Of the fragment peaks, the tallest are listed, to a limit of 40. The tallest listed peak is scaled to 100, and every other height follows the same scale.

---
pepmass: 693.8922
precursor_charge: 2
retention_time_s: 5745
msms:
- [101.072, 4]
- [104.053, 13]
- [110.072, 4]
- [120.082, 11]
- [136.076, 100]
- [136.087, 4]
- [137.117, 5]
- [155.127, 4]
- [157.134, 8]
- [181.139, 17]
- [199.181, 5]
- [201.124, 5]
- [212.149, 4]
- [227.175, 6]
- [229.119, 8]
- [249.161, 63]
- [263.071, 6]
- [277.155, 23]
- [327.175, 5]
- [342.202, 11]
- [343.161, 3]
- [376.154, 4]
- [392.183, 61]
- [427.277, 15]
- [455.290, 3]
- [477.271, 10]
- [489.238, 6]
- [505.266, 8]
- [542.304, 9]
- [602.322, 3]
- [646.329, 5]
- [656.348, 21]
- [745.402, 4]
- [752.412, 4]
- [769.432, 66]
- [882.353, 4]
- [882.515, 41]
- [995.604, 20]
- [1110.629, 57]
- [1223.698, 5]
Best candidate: YLDLILNDFVR(+6.02)
Estimated probability: 99%
Elemental formula: C59[13C]6H101N15O18
Theoretical neutral mass: 1385.7650 Da
Bond coverage: 8 of 10
Protein match: Lysine--tRNA ligase (KARS1, Q15046)
Residues: 231-241
Species: Homo sapiens
Residues the ladder does not order: Y1-L2, F9-V10
Fragment ions: 181.139 -> y1+, 427.277 -> y3+, 542.304 -> y4+, 656.348 -> y5+, 769.432 -> y6+, 882.515 -> y7+, 995.604 -> y8+, 1110.629 -> y9+, 277.155 -> b2+, 392.183 -> b3+, 505.266 -> b4+, 752.412 -> y6-NH3+, 249.161 -> a2+, 477.271 -> a4+, 199.181 -> int LI-CO, 201.124 -> int LD-CO, 227.175 -> int LI, 229.119 -> int LD, 342.202 -> int LDL, 343.161 -> int LND, 455.290 -> int LDLI, 120.082 -> Imm-F, 136.076 -> Imm-Y

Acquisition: Species of origin: Homo sapiens. Recorded for this sample: strain: SNU-16; material: cells; health: stomach cancer; fraction: fraction 6. The protease used was trypsin. Acquisition: HCD on Q Exactive.